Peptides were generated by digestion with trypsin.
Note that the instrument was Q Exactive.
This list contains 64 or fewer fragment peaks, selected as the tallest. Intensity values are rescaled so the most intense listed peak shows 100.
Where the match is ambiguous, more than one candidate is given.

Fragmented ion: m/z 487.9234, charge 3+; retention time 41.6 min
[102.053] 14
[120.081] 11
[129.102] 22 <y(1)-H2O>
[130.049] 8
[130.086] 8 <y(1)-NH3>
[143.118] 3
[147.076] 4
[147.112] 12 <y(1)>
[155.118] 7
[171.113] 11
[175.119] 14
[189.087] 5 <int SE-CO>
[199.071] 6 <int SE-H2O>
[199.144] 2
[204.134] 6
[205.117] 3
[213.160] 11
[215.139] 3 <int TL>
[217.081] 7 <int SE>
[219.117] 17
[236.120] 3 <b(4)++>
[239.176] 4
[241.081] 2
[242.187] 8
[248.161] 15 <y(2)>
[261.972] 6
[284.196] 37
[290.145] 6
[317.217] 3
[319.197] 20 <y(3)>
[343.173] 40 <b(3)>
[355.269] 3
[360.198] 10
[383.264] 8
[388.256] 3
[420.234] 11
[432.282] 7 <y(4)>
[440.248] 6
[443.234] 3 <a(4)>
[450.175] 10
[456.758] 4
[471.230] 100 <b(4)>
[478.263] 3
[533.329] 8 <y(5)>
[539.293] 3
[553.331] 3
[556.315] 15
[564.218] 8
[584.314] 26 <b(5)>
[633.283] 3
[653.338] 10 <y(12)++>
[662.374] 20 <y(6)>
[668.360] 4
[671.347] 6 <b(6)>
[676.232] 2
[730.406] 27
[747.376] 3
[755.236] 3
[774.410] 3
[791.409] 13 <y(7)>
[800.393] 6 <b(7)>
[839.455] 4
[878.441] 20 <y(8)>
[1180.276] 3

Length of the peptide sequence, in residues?
Residue count: 13.

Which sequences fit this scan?
  RADQLSEETLATK - very strong

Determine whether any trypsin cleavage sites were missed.
Cleavage was missed after R1, for a total of 1.

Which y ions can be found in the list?
y1, y2, y3, y4, y5, y6, y7, y8 and y12.

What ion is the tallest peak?
For m/z 471.230, the assignment is b(4): the first 4 residues (RADQ), charge 1+.

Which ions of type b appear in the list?
b3, b4, b5, b6 and b7.